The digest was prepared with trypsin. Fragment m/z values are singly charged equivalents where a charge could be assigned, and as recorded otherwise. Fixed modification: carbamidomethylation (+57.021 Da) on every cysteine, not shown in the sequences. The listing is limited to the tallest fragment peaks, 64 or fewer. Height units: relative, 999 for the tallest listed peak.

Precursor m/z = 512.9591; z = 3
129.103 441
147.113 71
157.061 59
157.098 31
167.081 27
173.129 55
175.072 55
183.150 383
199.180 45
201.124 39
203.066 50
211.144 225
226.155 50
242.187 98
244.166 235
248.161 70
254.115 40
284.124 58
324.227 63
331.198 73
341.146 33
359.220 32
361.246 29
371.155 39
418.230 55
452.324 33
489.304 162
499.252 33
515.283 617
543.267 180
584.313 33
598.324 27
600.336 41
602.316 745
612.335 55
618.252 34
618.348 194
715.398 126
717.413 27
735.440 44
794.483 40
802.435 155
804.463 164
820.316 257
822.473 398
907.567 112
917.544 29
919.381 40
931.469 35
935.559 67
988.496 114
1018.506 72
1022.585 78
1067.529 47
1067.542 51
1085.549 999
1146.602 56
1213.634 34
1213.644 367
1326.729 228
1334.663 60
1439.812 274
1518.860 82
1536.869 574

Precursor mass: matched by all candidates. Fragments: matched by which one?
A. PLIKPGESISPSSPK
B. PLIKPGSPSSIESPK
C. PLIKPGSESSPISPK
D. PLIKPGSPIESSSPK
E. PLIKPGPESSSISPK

The answer is A, PLIKPGESISPSSPK. A count of matched b and y ions gives 21 for A, 13 for B, 15 for C, 14 for D and 14 for E.

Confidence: very strong, 99%
Identified fragments: 147.11 (y1) | 244.17 (y2) | 331.20 (y3) | 418.23 (y4) | 515.28 (y5) | 602.32 (y6) | 715.40 (y7) | 802.44 (y8) | 931.47 (y9) | 988.50 (y10) | 1085.55 (y11) | 1213.64 (y12) | 1326.73 (y13) | 1439.81 (y14) | 211.14 (b2) | 324.23 (b3) | 452.32 (b4) | 735.44 (b7) | 822.47 (b8) | 935.56 (b9) | 1022.59 (b10) | 129.10 (y1-H2O) | 226.16 (y2-H2O) | 157.10 (y3-H2O++) | 1067.54 (y11-H2O) | 598.32 (y12-H2O++) | 359.22 (b7-H2O++) | 804.46 (b8-H2O) | 917.54 (b9-H2O) | 183.15 (a2) | 794.48 (a8) | 907.57 (a9) | 1536.87 (precursor) | 157.06 (internal-SS-H2O) | 173.13 (internal-SI-CO) | 175.07 (internal-SS) | 201.12 (internal-SI) | 242.19 (internal-IK) | 284.12 (internal-PGE) | 371.16 (internal-PGES)